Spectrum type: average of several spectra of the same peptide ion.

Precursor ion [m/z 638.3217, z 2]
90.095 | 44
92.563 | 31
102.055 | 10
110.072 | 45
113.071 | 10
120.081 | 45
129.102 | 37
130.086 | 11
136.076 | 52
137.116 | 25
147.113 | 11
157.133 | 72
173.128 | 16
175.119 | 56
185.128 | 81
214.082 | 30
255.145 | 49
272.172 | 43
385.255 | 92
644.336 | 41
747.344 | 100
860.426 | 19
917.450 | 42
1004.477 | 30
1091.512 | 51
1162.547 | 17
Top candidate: IASSGLCGSDLPR
Conf.: 99%
Alternatives: none found
Mods: none
Elemental formula: C52H90N16O19S
Explained intensity: 65%
Bond coverage: 9 of 12
Annotated peaks: y1 175.119, y2 272.172, y3 385.255, y6 644.336, y7 747.344, y8 860.426, y9 917.450, y11 1091.512, y12 1162.547, b2 185.128, b11 1004.477, y2-NH3 255.145, a2 157.133

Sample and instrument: This sample is of Escherichia coli origin. Fragmentation by HCD.